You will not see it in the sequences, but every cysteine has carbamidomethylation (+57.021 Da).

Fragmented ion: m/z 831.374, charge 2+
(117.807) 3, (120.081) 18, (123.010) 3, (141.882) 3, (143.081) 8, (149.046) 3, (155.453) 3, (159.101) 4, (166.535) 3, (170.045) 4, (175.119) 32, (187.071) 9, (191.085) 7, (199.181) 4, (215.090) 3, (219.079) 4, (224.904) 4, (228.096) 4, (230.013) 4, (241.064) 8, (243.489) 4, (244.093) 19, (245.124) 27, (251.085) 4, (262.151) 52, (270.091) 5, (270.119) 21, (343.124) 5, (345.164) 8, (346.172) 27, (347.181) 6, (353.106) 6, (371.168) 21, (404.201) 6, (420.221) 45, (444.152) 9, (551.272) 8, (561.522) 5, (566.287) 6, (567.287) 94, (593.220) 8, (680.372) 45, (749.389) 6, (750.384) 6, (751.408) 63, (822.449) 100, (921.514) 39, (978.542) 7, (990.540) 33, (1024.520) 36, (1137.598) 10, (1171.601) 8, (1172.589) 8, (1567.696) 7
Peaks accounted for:
175.119 y1
262.151 y2
420.221 y4
567.287 y5
680.372 y6
751.408 y7
822.449 y8
921.514 y9
245.124 y2-NH3
346.172 y3-NH3
143.081 AA internal
187.071 GE internal
244.093 GGE internal
120.081 F immonium
Call: [Carbamyl]-M[Oxidation]GGEFCVAAIFGTSR 99%
Molecular formula: C70H108N20O23S2
Share of listed intensity explained: 65%
Bond coverage: 8 of 14
From protein: BCAS3 microtubule associated cell migration factor (BCAS3, Q9H6U6)
Residues: 575-589
Order not fixed by the main ion series: M1-C6, G12-T13

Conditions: Taxonomy: Homo sapiens. Spectra were acquired by HCD fragmentation.